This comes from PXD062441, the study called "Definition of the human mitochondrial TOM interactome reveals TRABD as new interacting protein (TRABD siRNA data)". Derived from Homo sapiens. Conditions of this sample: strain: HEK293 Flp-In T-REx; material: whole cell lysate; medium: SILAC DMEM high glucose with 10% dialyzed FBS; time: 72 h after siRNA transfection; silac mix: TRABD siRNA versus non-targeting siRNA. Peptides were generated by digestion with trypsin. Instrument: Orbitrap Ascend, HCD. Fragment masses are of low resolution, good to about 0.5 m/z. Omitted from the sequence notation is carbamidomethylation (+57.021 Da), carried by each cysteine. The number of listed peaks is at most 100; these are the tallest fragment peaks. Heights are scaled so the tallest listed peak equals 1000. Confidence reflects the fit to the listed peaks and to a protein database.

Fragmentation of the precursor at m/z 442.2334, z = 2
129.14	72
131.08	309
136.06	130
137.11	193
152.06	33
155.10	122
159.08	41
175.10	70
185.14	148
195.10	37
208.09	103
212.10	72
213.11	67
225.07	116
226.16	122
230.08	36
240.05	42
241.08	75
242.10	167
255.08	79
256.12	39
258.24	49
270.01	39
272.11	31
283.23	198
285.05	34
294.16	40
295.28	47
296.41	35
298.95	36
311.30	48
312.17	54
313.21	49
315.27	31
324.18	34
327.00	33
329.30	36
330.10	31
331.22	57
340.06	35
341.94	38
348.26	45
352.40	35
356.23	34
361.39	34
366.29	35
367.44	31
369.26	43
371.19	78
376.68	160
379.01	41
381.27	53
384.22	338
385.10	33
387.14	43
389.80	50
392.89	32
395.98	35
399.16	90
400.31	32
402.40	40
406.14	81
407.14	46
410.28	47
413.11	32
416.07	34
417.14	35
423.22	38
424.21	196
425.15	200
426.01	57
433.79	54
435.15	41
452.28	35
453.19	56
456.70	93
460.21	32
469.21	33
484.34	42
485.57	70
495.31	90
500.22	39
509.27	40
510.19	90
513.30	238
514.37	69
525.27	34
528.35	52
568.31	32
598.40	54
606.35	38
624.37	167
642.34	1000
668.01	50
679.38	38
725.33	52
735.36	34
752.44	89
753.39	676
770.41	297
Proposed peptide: LQEETGAK(+8.01) (confidence 99%)
Precursor mass error: -1.8 ppm
Share of listed intensity explained: 49%
Cleavages seen: 7 of 7
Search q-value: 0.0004
Neutral mass: 882.452 Da
Residues the ladder does not order: none
Ions assigned: 642.34: y6, 753.39: y7-NH3, 384.22: y4, 770.41: y7, 513.30: y5, 283.23: y3, 137.11: y1-H2O, 242.10: b2, 624.37: y6-H2O, 376.68: y7-H2O²⁺, 155.10: y1, 226.16: y2, 225.07: b2-NH3, 208.09: y2-H2O, 495.31: y5-H2O, 752.44: y7-H2O, 371.19: b3, 514.37: y5 iso1, 500.22: b4, 385.10: y4 iso1